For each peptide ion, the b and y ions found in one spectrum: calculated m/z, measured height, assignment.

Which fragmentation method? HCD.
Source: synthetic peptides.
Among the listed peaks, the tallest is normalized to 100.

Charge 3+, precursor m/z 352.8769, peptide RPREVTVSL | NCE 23
132.102 24 y1+
219.134 15 y2+
270.156 2 b4++
319.690 2 b5++
370.214 25 b6++
419.250 3 y4+
419.748 46 b7++
463.264 100 b8++
838.489 1 b7+

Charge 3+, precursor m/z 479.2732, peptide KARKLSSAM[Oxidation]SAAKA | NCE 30
200.139 27 b2+
218.150 30 y2+
289.187 6 y3+
299.213 6 b5++
342.729 9 b6++
356.240 3 b3+
360.224 6 y4+
386.245 3 b7++
421.764 24 b8++
447.256 18 y5+
495.282 15 b9++
538.798 12 b10++
574.316 48 b11++
594.292 9 y6+
609.835 100 b12++
618.840 15 y12++
654.359 15 y13++
665.329 9 y7+
673.882 12 b13++
752.361 6 y8+
842.521 3 b8+

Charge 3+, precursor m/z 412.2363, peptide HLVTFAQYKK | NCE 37
147.113 43 y1+
251.150 100 b2+
275.208 28 y2+
350.219 35 b3+
438.271 20 y3+
451.266 19 b4+
566.330 6 y4+
598.335 9 b5+
637.367 19 y5+

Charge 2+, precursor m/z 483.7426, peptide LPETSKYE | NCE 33
148.060 9 y1+
211.144 6 b2+
311.124 10 y2+
340.187 3 b3+
427.201 100 y7++
439.219 10 y3+
526.251 11 y4+
627.298 31 y5+
656.361 2 b6+
756.341 25 y6+
853.394 16 y7+

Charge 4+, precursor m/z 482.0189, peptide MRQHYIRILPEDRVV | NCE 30
118.086 16 y1+
185.094 3 b4+++
217.155 3 y2+
277.137 24 b4++
288.149 5 b2+
329.176 19 b7+++
357.693 52 y6++
358.668 10 b5++
366.871 18 b8+++
373.256 16 y3+
404.566 68 b9+++
416.207 11 b3+
436.917 11 b10+++
458.270 4 y11+++
479.931 9 b11+++
488.283 55 y4+
493.261 35 b7++
503.956 9 y12+++
518.273 7 b12+++
548.827 10 y9++
549.803 25 b8++
553.266 41 b4+
570.307 18 b13+++
598.676 10 y14+++
603.330 4 b14+++
605.369 68 y10++
606.345 100 b9++
617.325 46 y5+
686.901 93 y11++
714.378 66 y6+
719.393 4 b11++
827.462 4 y7+

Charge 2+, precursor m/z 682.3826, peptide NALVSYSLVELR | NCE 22
175.119 3 y1+
186.087 17 b2+
288.203 4 y2+
299.171 69 b3+
398.240 34 b4+
417.246 9 y3+
485.272 6 b5+
516.314 9 y4+
533.301 1 y9++
589.843 8 y10++
629.398 6 y5+
648.335 2 b6+
716.430 19 y6+
735.367 1 b7+
879.493 21 y7+
947.520 2 b9+
966.525 100 y8+
1065.594 78 y9+
1076.562 1 b10+
1178.678 20 y10+

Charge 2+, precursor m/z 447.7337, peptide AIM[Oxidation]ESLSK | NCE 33
147.113 13 y1+
185.128 29 b2+
234.145 27 y2+
332.164 6 b3+
347.229 10 y3+
355.673 7 y6++
412.215 15 y7++
434.261 23 y4+
563.304 29 y5+
710.339 100 y6+
823.423 3 y7+

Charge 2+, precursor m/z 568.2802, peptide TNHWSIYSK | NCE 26
147.113 16 y1+
216.098 14 b2+
234.145 31 y2+
353.157 35 b3+
397.208 18 y3+
460.735 100 y7++
495.227 1 b8++
510.292 4 y4+
517.756 19 y8++
539.236 11 b4+
597.324 31 y5+
626.268 7 b5+
739.352 9 b6+
783.404 55 y6+
902.416 14 b7+
920.462 32 y7+
989.448 5 b8+

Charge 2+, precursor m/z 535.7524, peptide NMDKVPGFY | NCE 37
182.081 100 y1+
246.091 18 b2+
329.150 35 y2+
361.118 14 b3+
386.171 6 y3+
483.224 88 y4+
489.213 6 b4+
582.292 5 y5+
588.281 30 b5+
742.355 11 b7+
889.424 5 b8+

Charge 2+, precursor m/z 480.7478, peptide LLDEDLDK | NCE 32
147.113 9 y1+
227.175 15 b2+
262.140 20 y2+
342.202 2 b3+
375.224 14 y3+
424.206 1 y7++
471.245 3 b4+
490.251 12 y4+
586.272 2 b5+
619.293 16 y5+
734.320 100 y6+
847.404 40 y7+